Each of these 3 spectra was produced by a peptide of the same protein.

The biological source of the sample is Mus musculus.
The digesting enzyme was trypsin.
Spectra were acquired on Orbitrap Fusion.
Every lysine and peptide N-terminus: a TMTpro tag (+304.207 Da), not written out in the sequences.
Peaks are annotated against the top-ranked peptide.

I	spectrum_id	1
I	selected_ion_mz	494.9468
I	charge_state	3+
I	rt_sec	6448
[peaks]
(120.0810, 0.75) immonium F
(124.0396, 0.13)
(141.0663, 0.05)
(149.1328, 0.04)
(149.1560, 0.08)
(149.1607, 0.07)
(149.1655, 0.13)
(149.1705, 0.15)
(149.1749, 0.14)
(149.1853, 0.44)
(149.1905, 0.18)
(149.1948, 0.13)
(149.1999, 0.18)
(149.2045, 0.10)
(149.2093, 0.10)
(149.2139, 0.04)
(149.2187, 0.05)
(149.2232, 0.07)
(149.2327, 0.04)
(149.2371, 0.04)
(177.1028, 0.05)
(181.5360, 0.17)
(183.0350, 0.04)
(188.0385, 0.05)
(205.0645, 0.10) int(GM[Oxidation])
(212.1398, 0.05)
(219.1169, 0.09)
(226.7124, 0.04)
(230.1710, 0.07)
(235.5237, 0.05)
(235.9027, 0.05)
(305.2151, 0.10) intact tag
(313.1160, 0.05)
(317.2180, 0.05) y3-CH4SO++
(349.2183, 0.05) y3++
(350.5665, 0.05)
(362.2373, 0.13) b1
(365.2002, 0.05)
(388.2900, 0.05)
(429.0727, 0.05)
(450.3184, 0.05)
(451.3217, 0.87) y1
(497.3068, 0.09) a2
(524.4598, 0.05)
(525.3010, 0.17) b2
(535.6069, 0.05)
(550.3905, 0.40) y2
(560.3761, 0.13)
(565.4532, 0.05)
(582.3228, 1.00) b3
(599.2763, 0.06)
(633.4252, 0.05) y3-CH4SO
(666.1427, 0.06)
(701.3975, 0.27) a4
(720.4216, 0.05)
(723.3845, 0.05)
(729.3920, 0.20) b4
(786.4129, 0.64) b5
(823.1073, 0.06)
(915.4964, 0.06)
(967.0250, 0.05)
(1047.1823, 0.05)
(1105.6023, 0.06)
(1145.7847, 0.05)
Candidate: GYGFGM[Oxidation]VK 99%

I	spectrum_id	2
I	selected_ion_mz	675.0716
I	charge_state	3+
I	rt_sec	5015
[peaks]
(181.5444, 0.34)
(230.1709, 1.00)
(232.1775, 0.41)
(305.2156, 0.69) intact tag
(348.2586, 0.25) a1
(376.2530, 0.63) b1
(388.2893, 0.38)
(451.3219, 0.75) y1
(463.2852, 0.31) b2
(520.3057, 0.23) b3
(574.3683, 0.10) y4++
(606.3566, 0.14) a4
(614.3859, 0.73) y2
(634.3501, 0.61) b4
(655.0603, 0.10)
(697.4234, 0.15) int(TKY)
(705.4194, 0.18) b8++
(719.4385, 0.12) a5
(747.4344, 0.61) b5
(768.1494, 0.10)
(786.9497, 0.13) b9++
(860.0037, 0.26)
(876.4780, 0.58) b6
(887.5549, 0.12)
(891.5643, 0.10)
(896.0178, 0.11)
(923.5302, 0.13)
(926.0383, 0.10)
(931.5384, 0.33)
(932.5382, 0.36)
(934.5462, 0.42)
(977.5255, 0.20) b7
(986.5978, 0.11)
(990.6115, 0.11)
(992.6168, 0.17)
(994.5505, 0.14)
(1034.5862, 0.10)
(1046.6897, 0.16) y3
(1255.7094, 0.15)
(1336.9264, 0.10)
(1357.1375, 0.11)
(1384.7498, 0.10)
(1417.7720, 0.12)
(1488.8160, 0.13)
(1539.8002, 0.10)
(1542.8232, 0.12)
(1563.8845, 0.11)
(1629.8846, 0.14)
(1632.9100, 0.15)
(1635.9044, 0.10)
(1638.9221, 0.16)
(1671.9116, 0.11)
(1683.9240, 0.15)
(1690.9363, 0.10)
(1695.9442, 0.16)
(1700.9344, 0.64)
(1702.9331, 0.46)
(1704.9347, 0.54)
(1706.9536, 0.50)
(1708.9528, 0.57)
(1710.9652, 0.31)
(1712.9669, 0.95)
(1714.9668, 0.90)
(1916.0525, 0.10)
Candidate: ASGNLETKYK 99%

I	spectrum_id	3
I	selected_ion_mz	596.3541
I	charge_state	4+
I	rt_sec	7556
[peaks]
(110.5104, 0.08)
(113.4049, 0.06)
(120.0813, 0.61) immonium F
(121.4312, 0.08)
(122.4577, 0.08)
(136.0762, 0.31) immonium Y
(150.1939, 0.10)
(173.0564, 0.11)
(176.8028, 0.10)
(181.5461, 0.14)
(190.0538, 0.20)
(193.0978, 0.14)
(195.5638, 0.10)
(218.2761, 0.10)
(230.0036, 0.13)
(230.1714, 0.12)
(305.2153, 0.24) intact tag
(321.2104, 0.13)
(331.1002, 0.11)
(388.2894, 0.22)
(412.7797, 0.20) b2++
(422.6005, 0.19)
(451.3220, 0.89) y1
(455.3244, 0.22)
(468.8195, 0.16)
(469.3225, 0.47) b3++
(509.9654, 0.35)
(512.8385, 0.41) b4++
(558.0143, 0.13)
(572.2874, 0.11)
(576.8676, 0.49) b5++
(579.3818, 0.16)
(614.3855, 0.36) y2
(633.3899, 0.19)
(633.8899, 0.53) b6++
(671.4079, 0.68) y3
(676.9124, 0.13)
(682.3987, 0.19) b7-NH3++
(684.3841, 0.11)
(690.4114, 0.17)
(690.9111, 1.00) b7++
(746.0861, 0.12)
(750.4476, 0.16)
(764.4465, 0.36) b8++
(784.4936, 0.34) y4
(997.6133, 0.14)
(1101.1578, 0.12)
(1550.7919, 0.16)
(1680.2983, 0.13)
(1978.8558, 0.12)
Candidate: SKLSQNNFALGYK 99%

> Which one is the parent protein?
Non-selective voltage-gated ion channel VDAC3 (Vdac3, Q60931).

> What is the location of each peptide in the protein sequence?
GYGFGMVK (21-28), ASGNLETKYK (54-63), SKLSQNNFALGYK (162-174).

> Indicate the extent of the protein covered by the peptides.
31 of 283 residues (11%).